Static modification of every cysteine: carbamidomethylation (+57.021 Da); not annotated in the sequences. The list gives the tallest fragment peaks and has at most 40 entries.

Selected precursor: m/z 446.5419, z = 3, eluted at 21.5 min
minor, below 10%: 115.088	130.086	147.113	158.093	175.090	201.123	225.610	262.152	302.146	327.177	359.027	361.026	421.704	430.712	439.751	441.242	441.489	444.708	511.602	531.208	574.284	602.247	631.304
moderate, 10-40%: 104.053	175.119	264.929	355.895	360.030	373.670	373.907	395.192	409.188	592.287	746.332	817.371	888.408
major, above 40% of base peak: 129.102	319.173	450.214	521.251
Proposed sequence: SKKDDGDAAMGSR
Reliability: 0.98
PTMs: none | Calculated mass: 1336.6041 Da | Cleavages seen: 8 of 12 | Protein match: Enhancer of mRNA-decapping protein 4 (EDC4, Q6P2E9) | Taxon: Homo sapiens
Interpreted peaks:
175.119 → y1
262.152 → y2
319.173 → y3
450.214 → y4
225.610 → y4^2
521.251 → y5
592.287 → y6
574.284 → b5
631.304 → b6
746.332 → b7
373.670 → b7^2
817.371 → b8
409.188 → b8^2
888.408 → b9
444.708 → b9^2
158.093 → y1-NH3
302.146 → y3-NH3
441.242 → b4-H2O
104.053 → imm M

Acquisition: Taxonomy: Homo sapiens. MS/MS fragmentation: HCD.